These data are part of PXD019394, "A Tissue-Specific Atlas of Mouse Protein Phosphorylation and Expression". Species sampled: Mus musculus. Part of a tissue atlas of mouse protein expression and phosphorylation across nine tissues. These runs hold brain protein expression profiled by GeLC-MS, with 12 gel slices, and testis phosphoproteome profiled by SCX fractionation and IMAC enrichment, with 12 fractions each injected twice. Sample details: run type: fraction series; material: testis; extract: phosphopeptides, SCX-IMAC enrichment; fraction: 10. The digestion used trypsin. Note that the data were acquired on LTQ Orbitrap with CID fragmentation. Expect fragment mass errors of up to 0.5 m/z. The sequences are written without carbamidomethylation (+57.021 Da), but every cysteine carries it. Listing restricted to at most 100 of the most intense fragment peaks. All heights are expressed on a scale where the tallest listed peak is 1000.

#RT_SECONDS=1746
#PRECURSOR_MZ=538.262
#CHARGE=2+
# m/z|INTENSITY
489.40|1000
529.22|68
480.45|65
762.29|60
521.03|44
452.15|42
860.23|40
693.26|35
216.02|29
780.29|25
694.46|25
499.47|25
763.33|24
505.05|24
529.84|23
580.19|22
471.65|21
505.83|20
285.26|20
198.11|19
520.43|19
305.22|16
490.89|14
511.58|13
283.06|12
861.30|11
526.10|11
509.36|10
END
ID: SKS(ph)LQFTGK
P(correct): 0.55
Alternatives: S(ph)KSLQFTGK (confidence 0.45)
Protein match: SUN domain-containing ossification factor (Suco, Q8C341)
Ion assignments (first sequence): 216.02 = b2 | 452.15 = y4 | 489.40 = prec-98^2+ | 526.10 = b5-98 | 529.22 = prec-18^2+ | 580.19 = y5 | 693.26 = y6 | 762.29 = y7-98 | 763.33 = y7-98 isotope | 860.23 = y7 | 861.30 = y7 isotope